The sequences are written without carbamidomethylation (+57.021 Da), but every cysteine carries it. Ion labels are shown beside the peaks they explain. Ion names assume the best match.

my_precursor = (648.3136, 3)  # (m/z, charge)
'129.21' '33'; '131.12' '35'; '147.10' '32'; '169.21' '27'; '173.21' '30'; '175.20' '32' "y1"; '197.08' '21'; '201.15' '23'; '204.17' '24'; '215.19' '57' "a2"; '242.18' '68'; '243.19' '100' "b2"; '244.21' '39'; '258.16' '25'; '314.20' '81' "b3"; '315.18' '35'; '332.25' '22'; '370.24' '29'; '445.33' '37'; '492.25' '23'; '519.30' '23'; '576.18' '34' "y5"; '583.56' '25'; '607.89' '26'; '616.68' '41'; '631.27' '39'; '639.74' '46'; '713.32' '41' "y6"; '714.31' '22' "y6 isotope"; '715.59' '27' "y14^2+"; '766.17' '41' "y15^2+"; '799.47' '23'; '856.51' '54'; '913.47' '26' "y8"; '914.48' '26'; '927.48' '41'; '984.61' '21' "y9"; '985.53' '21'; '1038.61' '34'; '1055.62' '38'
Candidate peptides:
#1 IEAVTGEGAMATVHAQSDR | confident
Modified residues: none
Precursor error: -1.3 ppm
Cleavages seen: 9 of 18
Measured neutral mass: 1941.919 Da
Order taken from the database: I1-E2, G6-M10, T12-V13, A15-D18

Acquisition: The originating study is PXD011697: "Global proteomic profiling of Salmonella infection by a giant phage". Experimental condition: organism: Salmonella enterica serovar Typhimurium; material: cells; medium: M9CA medium with glucose. Protease: trypsin. Spectrometer: Orbitrap Fusion Lumos. Expect fragment mass errors of up to 0.5 m/z.